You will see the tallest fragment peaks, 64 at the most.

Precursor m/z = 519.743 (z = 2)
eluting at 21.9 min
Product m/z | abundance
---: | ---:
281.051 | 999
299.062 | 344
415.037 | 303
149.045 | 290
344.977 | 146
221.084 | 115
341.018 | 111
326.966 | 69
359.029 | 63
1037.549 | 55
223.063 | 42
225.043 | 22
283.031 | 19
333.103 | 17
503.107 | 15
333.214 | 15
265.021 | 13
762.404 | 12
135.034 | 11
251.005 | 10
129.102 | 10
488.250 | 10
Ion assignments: y3 at 333.214, y7 at 762.404
ID: M[+15.9949]ENESVKSV (confidence 90%)
Calculated monoisotopic mass: 1037.4699 Da | Bond coverage: 2 of 8 | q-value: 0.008 | Protein: Leucine zipper protein 1 (LUZP1, Q86V48) | Location: 713-721 | Protein's organism: Homo sapiens | Neutral mass: 1037.471 Da | Order not shown by the fragments: M1-E2, N3-V6, K7-V9

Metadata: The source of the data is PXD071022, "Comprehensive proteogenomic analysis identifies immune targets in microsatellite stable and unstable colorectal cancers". The specimen is from Homo sapiens. Sample details: material: primary tumor tissue (sigmoid colon); clinical group: colon adenocarcinoma; extract: HLA class I peptides (W6/32 immunoprecipitation). These peptides were analyzed without prior protease digestion. The mass spectrometer was Orbitrap Ascend.